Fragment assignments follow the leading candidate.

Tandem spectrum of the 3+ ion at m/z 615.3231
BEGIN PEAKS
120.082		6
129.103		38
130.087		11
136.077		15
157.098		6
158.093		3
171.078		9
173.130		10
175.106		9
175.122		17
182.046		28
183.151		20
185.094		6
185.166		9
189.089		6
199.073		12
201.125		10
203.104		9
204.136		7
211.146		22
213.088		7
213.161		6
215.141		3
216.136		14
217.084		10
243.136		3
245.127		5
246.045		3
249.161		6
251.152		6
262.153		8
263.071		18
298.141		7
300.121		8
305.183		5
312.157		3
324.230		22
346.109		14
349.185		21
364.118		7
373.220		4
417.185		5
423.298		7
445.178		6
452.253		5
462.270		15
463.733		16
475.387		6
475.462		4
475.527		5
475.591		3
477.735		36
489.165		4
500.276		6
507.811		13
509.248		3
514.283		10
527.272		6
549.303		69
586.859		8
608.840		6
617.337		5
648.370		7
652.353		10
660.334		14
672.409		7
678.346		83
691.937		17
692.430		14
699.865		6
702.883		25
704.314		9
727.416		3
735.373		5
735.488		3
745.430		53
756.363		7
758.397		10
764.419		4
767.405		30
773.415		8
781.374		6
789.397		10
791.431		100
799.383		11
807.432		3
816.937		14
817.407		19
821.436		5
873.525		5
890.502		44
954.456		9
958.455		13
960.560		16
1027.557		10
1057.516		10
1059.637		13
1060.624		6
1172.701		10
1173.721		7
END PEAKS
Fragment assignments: y1 = 175.122, y2 = 262.153, y3 = 349.185, y4 = 462.270, y5 = 549.303, y6 = 678.346, y7 = 791.431, y8 = 890.502, y9 = 1027.557, y9^2 = 514.283, y12^2 = 699.865, y14^2 = 821.436, b2 = 203.104, b6 = 704.314, b7 = 817.407, b8 = 954.456, b8^2 = 477.735, b9^2 = 527.272, y1-17 = 158.093, y2-17 = 245.127, y6-18 = 660.334, y7-18 = 773.415, b2-18 = 185.094, b3-18 = 300.121, b7-18 = 799.383, a2 = 175.106, int(SL-28) = 173.130, int(VL-28) = 185.166, int(TS[Formyl]-28) = 189.089, int(TS[Formyl]-18) = 199.073, int(SL) = 201.125, int(VL) = 213.161, int(EL-28) = 215.141, int(TS[Formyl]) = 217.084, int(EL) = 243.136, int(LH) = 251.152, int(KEEL) = 500.276
Peptide call: TTS[Formyl]KEELHVLESLSSR
Assignment confidence: 70%
Other possibilities: [Formyl]-TTSKEELHVLESLSSR (confidence 15%)
Positional isomers that this scan does not fully resolve.

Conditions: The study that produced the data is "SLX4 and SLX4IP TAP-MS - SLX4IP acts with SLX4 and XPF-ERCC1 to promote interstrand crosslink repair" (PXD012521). Species sampled: Homo sapiens. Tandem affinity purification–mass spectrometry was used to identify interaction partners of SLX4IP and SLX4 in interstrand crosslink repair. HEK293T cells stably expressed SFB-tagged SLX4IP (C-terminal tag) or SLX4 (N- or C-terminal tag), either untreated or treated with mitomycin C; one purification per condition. Sample details: strain: HEK293T; material: cells; genotype: stable expression of C-terminal SFB-tagged SLX4IP; treatment: untreated; extract: tandem affinity purification (streptavidin and S-protein beads). Proteolysis was carried out with trypsin. The fragmentation method was HCD, and the measurements were made on Q Exactive.